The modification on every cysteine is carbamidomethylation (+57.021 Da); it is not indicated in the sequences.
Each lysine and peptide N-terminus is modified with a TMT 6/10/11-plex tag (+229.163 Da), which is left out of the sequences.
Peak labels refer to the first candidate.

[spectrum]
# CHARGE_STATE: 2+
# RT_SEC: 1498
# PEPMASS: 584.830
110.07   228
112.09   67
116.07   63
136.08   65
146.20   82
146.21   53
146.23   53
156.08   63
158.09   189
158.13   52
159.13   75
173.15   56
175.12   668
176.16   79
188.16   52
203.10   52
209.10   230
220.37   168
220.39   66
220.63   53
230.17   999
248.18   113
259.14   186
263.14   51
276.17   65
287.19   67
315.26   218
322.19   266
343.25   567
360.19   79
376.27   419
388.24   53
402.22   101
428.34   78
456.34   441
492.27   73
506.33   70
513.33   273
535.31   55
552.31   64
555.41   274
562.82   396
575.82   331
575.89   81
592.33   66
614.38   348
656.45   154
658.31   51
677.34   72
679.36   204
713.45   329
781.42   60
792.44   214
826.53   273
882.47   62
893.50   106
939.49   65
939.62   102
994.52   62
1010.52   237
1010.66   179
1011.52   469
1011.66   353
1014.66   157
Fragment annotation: R-NH3 immonium 112.09; y1-NH3 158.09; y1 175.12; intact tag 230.17; y2-NH3 259.14; y2 276.17; b1 287.19; y3-NH3 360.19; b2 388.24; b3 535.31; prec-H2O^2+ 575.82; b4 592.33; b5 679.36; y7 781.42; b6 792.44; y8 882.47; b7 893.50
Proposed sequence: GTFGSLTTR (99%)
PTMs: only the fixed ones
Elemental formula: C48[13C]4H86N13[15N]O16
Theoretical neutral mass: 1167.6451 Da
Share of listed intensity explained: 31%
Bonds covered: 8 of 8
Order not fixed by the main ion series: none

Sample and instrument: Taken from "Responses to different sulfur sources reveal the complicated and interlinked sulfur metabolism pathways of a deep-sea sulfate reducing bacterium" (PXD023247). The sample originates from Oceanidesulfovibrio marinus. Sample conditions: run type: fraction series; strain: CS1; material: cells. The digestion used trypsin. How were the spectra acquired? On Q Exactive Plus, using HCD.